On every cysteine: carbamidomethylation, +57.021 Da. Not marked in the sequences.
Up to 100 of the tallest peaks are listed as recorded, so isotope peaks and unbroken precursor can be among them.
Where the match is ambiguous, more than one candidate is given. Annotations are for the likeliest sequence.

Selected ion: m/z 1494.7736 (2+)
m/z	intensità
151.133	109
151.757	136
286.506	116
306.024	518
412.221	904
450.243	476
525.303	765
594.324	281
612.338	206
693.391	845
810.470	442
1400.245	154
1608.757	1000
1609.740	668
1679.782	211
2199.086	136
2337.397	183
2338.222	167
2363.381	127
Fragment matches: 412.22 [b4], 450.24 [y4], 525.30 [b5], 594.32 [b6-H2O], 612.34 [b6], 693.39 [b7-H2O], 810.47 [b8], 1608.76 [y15], 1679.78 [y16]
Best match: (+42.01)-ALQGISVVELSGLAPGPFCAMVLADFGAR, probability 90%
Mods: acetylation on the N-terminus | Formula: C134H214N34O39S2 | Calculated mass: 2987.5249 Da | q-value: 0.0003 | Source protein: Alpha-methylacyl-CoA racemase (AMACR, Q9UHK6)

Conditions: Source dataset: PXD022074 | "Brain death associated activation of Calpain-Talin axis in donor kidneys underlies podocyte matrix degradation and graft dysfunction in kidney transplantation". The biological material was derived from Homo sapiens. Sample details: run type: fraction series; material: kidney cortex biopsy, pooled; fraction: gel slice 15. Enzyme used for proteolysis: trypsin. The peptides were measured on Q Exactive HF.